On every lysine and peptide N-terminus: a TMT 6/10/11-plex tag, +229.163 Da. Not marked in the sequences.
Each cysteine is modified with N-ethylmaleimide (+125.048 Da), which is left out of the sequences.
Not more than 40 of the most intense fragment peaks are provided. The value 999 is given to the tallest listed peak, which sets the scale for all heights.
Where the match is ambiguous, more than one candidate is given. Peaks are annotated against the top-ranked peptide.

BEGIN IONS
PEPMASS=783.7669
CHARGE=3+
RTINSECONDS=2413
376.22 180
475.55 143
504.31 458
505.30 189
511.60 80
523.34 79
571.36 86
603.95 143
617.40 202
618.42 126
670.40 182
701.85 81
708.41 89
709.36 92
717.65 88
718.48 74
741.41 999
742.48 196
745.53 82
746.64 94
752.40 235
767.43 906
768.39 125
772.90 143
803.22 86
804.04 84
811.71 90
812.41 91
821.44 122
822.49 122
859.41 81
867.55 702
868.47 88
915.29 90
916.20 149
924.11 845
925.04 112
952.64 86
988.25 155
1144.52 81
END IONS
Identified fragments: y1 +K at 376.22 | y3 +GA at 504.31 | y4 +I at 617.40 | y5 +Q at 745.53 | y6 +N at 859.41 | y8 +CG at 1144.52 | b3 +EIV at 571.36 | b4 +H at 708.41 | b10 2+ at 717.65 | b5 or y13 2+ at 821.44 | y3 M+1 at 505.30
Call: EIVHIQAGQCGNQIGAK
Confidence: weak, 50%
Alternative assignments: EIVHLQAGQCGNQIGAK - weak, 50%
Precursor neutral mass: 2348.279 Da

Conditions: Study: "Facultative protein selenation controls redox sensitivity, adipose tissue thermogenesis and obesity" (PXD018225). Material from Mus musculus was analysed. Digestion enzyme: trypsin. Setup: LTQ Orbitrap Velos, CID. Expect fragment mass errors of up to 0.5 m/z.